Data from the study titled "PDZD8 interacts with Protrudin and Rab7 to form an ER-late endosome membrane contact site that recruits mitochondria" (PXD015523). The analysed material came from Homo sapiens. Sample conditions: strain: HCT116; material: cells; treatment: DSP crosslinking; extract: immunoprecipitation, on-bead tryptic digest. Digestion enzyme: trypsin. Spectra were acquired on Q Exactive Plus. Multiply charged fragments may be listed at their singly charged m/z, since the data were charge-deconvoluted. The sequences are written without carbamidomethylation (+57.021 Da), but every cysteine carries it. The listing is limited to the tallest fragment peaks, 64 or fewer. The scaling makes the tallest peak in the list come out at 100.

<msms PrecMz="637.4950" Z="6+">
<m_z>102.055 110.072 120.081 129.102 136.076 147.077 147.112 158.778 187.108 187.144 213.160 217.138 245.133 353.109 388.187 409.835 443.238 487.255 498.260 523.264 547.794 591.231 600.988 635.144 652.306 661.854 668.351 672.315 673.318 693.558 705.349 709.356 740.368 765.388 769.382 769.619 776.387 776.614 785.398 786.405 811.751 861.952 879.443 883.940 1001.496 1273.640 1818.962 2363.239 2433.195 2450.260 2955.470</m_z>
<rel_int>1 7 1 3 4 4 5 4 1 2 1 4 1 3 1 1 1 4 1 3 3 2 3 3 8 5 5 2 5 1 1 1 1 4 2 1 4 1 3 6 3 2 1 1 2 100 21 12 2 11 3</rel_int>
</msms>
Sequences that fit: {"MLLHSEQHPGQLKDNVSSPGGATIHALHVLESGGFR": "toss-up"}
Matched peaks:
imm(E)	102.055
imm(H)	110.072
imm(F)	120.081
a2	217.138
b2	245.133
y5	523.264
y6	652.306
y12^2	661.854
y7	765.388
b18^2	1001.496
y18	1818.962